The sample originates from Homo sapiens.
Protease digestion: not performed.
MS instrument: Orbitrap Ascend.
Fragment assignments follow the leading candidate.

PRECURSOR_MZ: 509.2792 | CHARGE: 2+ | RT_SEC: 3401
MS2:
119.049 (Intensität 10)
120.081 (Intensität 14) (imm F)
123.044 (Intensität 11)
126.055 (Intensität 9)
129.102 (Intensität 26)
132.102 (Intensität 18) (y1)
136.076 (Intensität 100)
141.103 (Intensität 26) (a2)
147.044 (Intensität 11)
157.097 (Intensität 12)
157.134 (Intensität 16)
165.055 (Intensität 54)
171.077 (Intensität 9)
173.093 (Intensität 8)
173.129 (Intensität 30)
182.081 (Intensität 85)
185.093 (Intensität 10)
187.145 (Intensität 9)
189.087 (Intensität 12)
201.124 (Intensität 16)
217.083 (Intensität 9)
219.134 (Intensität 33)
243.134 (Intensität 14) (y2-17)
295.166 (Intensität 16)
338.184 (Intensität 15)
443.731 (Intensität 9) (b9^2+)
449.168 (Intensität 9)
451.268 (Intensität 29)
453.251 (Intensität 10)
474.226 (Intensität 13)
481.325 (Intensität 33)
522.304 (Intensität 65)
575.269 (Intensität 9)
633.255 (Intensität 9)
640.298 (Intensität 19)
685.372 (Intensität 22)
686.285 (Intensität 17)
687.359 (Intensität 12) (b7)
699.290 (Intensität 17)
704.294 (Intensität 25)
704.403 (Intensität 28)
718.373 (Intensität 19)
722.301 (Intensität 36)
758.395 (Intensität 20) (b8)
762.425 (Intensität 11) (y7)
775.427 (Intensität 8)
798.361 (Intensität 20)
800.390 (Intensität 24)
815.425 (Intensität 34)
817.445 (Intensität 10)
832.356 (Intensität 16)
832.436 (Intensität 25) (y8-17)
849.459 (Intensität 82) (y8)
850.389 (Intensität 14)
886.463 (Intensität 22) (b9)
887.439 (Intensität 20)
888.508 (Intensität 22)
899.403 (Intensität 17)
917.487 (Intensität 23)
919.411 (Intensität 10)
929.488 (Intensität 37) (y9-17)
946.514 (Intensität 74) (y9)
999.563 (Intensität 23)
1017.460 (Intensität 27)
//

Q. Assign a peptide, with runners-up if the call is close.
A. APSFRAGAQL (confidence 0.99)

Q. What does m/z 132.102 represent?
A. m/z 132.102 is identified as y1, representing the last residue (L), charge 1+.

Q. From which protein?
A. Protein DOP1B (DOP1B, Q9Y3R5), residues 1945 to 1954.

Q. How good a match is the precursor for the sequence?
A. Calculated m/z 509.2774 implies an error of +3.5 ppm.